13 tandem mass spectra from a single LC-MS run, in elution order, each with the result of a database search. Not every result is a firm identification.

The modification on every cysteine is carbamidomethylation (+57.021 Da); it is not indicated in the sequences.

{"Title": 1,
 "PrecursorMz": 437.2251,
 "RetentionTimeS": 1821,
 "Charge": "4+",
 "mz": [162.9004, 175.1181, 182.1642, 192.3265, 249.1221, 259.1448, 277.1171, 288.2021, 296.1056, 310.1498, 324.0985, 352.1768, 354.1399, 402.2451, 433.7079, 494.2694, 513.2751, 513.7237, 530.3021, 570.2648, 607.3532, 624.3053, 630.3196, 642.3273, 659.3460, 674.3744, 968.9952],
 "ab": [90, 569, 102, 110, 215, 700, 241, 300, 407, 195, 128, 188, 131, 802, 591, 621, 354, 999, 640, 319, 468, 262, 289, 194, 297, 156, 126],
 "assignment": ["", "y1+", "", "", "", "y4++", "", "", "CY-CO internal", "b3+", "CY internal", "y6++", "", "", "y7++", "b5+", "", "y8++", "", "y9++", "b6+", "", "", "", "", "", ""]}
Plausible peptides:
- TAHIALLCYADGERR (confidence 99%)
Mods: only the fixed ones
Elemental formula: C74H120N24O23S
Precursor error: +1.9 ppm
Intensity explained: 55%
Stretches of unproven order: T1-H3, I4-A5, A10-D11, G12-R14

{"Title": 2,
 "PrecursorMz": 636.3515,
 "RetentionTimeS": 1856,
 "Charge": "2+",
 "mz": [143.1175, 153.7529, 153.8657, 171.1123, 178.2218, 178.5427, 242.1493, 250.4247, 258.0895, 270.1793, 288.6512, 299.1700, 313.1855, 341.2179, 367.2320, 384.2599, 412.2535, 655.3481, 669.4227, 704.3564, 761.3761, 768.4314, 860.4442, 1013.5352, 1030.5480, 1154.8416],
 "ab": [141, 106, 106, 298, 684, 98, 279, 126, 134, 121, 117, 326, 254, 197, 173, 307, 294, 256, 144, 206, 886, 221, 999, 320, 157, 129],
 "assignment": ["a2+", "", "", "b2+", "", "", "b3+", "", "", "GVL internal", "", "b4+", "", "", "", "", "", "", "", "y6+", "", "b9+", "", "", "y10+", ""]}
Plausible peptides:
- GLAGGVLEATLDR (confidence 90%)
Mods: none
Elemental formula: C54H94N16O19
Precursor error: +0.3 ppm
Intensity explained: 25%
Stretches of unproven order: G1-L2, G5-L7, E8-A9, T10-R13

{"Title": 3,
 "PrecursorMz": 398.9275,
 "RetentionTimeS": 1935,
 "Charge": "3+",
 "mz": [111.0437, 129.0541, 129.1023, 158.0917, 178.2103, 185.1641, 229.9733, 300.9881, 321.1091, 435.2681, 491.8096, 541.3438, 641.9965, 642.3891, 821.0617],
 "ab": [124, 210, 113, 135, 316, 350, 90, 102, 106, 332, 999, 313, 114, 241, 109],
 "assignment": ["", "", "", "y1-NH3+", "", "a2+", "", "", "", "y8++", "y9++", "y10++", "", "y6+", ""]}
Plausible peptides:
- IVLARPLLSGR (confidence 90%)
Mods: none
Elemental formula: C54H99N17O13
Precursor error: -0.1 ppm
Intensity explained: 65%
Stretches of unproven order: A4-R5, P6-R11

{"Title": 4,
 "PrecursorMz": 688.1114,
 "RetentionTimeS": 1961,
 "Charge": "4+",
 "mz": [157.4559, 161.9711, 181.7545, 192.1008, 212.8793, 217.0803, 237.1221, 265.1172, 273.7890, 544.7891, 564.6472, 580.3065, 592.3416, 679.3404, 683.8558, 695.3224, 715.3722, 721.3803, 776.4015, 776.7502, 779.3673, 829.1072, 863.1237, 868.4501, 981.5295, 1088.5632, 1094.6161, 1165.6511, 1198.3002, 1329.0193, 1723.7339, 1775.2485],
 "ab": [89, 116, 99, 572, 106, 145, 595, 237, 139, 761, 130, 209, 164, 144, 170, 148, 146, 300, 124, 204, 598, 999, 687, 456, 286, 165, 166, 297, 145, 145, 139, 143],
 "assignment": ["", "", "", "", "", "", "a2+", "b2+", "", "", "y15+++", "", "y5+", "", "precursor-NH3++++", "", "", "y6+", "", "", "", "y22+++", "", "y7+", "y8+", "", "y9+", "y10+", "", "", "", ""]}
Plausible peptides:
- YTGTEQQHLKGNNIALIFEKTSTR (confidence 90%)
Mods: none
Elemental formula: C120H193N35O39
Precursor error: -1.1 ppm
Intensity explained: 43%
Stretches of unproven order: Y1-T2, G3-L9, K10-I14, K20-R24

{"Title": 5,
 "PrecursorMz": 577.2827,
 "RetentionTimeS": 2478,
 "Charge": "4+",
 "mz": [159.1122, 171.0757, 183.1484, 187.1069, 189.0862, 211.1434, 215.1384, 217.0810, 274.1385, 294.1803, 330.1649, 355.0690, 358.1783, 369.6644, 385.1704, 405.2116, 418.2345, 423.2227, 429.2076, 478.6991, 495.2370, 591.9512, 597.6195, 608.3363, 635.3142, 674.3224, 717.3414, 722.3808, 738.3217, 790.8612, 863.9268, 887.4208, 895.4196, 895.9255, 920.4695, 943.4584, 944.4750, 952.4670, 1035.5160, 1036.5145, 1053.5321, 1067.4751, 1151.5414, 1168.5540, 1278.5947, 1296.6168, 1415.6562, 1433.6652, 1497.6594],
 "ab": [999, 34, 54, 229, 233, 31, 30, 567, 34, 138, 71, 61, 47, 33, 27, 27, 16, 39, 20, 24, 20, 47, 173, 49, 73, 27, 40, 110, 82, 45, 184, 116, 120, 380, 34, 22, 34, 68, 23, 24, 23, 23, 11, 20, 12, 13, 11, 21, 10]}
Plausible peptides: no reliable match

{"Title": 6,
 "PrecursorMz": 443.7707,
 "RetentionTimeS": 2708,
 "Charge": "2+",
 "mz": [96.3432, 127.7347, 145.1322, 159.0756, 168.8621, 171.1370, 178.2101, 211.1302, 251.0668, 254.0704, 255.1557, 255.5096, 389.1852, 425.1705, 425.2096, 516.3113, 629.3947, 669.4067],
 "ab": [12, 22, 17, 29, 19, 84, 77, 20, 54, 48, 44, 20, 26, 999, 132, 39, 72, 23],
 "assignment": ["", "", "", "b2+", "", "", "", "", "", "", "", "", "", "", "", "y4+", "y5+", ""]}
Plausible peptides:
- TGVIDILR (confidence 80%)

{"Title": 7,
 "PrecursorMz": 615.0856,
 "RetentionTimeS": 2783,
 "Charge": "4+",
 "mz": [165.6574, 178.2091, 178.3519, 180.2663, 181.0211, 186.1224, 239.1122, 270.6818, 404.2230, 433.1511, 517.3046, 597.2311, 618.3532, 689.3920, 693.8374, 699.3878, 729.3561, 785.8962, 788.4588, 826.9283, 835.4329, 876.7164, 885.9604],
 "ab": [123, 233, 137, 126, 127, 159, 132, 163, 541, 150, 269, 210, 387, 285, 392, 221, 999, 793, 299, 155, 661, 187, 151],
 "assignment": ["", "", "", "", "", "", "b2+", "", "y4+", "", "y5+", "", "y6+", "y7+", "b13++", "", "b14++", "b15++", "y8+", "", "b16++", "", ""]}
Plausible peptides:
- THGSALFTRGETQALVVATLGTAR (confidence 90%)
Mods: none
Elemental formula: C106H177N33O34
Precursor error: -0.1 ppm
Intensity explained: 69%
Stretches of unproven order: T1-H2, G3-Q13, G21-R24

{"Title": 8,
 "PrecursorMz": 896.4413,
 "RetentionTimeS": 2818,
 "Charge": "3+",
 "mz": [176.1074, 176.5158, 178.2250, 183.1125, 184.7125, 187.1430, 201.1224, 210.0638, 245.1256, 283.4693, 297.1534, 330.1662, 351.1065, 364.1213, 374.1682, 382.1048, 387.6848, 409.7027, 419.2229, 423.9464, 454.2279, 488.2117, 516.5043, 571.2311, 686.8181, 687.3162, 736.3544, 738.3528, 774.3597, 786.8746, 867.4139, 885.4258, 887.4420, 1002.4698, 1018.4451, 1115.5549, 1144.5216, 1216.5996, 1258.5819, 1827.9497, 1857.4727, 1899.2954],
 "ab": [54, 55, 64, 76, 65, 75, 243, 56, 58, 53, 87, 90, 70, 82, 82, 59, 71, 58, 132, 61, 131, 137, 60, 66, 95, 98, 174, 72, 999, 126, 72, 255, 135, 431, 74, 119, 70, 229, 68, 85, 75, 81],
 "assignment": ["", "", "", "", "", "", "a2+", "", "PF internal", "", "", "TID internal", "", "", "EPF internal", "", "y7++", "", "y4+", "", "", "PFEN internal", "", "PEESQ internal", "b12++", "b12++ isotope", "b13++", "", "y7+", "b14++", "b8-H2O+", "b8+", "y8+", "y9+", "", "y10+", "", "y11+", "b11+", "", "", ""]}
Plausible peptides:
- EVDGVKQEPFENVTIDIPEESQGK (confidence 90%)
Mods: none
Elemental formula: C116H183N29O44
Precursor error: +1.7 ppm
Intensity explained: 70%
Stretches of unproven order: E1-E8, P9-E11, P18-E20, S21-K24

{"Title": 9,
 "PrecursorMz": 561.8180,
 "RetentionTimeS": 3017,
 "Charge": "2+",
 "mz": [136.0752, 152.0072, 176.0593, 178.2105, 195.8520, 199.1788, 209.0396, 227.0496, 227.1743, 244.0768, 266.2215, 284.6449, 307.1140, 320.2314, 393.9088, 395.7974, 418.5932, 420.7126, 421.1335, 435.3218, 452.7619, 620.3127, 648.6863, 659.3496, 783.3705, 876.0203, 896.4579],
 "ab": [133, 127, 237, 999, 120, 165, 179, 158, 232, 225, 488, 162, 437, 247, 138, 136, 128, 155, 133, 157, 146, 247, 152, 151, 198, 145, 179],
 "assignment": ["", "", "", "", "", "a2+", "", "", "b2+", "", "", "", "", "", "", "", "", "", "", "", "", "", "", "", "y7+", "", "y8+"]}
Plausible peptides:
- LILEHGVDAR (confidence 45%)

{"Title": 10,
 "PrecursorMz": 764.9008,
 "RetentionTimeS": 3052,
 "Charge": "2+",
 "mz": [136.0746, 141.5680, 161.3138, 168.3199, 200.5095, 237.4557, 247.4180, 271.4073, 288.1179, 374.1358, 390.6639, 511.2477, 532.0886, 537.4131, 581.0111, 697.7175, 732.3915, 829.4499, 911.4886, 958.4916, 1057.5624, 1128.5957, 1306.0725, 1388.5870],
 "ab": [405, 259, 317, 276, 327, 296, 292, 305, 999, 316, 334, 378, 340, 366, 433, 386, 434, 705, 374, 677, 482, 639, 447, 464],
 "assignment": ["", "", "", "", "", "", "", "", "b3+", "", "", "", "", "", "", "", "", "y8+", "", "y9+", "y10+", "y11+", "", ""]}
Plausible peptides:
- TDALAVEGLNAALDR (confidence 90%)
Mods: none
Elemental formula: C64H109N19O24
Precursor error: -1.5 ppm
Intensity explained: 34%
Stretches of unproven order: T1-A3, G8-R15

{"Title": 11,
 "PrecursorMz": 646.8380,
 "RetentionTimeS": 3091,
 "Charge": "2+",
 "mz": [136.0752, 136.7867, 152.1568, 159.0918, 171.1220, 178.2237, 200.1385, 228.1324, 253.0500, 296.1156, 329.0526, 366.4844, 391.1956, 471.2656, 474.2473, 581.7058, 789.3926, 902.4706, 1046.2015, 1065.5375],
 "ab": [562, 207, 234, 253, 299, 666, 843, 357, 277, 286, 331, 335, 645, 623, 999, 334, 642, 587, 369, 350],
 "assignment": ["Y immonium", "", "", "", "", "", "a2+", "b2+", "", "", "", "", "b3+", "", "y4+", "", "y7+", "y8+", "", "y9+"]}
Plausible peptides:
- NLYLSLDPAMR (confidence 90%)
Mods: none
Elemental formula: C57H93N15O17S
Precursor error: +1.5 ppm
Intensity explained: 54%
Stretches of unproven order: N1-L2, S5-D7, P8-R11

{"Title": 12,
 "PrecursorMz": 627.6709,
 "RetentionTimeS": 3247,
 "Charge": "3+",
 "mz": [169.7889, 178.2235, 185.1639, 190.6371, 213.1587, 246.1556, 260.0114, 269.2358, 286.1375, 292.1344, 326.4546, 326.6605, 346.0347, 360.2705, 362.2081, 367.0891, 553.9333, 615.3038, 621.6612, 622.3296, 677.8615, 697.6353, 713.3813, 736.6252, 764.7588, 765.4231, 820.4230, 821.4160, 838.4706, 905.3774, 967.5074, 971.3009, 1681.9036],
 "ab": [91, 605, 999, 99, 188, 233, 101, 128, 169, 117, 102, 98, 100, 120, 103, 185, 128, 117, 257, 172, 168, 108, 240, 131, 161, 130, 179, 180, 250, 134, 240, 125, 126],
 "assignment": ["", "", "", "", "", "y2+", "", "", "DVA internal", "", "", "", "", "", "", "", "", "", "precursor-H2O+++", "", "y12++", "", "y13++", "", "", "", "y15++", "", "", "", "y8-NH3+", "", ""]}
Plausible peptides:
- QLDVAADALRLPAWDAR (confidence 80%)

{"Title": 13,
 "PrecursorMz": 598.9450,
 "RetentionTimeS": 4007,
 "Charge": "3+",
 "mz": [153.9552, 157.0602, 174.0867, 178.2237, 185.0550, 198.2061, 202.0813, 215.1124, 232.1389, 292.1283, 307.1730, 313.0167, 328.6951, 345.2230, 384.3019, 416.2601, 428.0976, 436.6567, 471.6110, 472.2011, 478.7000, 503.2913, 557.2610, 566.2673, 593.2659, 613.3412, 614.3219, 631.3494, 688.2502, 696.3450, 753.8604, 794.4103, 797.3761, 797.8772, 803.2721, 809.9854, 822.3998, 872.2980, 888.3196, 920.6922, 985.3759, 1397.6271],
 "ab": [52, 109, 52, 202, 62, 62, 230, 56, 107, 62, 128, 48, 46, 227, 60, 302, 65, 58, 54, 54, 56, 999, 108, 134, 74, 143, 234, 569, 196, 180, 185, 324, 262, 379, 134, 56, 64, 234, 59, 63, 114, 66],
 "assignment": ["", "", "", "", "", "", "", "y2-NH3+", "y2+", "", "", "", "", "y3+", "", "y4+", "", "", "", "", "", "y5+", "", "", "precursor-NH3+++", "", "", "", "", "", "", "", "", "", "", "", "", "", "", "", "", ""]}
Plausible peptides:
- (+42.01)-QQDSHTHGIDMSALGR (confidence 60%)

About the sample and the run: Peptides were generated by digestion with trypsin. MS/MS on Orbitrap Fusion Lumos, fragmentation by HCD.